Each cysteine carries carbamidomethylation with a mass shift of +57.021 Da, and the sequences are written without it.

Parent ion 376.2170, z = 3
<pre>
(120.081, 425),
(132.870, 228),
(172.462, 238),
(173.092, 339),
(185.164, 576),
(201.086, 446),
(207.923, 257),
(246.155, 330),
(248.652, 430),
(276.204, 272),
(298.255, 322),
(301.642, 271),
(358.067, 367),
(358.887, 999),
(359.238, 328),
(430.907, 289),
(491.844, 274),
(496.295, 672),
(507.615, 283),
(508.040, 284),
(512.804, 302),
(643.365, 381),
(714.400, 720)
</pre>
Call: VIAEAFHIAR - 99%
Chemical formula: C52H83N15O13; Calculated mass: 1125.6295 Da; Precursor mass error: -0.3 ppm; Cleavages seen: 5 of 9; Species: Mycolicibacterium smegmatis; Precursor neutral mass: 1125.629 Da
Assigned peaks: imm. F = 120.081; int AE-CO = 173.092; a2 = 185.164; int AE = 201.086; y2 = 246.155; y4++ = 248.652; y3 = 359.238; y4 = 496.295; y5 = 643.365; y6 = 714.400

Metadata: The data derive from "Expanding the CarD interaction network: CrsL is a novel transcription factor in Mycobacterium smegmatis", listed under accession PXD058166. The sample material stems from Mycolicibacterium smegmatis. Digested with trypsin. Peptides were fragmented with HCD and the spectra were recorded on Orbitrap Fusion Lumos.